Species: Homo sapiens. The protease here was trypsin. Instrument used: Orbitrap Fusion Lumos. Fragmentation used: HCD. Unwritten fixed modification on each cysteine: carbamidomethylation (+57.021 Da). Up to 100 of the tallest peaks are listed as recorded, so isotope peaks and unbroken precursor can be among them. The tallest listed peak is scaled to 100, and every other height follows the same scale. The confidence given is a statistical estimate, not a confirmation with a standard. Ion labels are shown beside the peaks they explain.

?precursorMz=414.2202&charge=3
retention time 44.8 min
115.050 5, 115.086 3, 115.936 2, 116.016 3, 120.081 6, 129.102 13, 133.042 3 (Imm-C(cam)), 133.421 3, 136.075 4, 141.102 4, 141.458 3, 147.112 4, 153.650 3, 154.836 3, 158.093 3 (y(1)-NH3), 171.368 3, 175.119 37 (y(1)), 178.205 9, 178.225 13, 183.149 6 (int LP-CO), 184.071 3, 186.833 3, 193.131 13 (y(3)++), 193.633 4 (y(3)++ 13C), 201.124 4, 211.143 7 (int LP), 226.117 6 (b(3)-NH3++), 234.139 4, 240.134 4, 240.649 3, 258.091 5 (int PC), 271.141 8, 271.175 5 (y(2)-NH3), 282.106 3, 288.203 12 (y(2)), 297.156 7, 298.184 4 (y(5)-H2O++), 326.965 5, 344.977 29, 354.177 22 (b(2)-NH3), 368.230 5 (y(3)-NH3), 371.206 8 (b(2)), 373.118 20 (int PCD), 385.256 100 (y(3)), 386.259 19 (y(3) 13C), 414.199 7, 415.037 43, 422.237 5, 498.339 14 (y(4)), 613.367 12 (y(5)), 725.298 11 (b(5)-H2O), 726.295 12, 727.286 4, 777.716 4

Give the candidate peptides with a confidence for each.
* QK[+114.0429]PCDLPLR	near certain, 99%

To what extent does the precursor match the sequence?
Against the calculated m/z of 414.2204, the error is -0.5 ppm.

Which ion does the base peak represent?
m/z 385.256 = y(3); the last 3 residues (PLR), charge 1+.

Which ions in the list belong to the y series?
y1, y2, y3, y4 and y5.

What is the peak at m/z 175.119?
That's y(1) at m/z 175.119, in other words the last residue (R), charge 1+.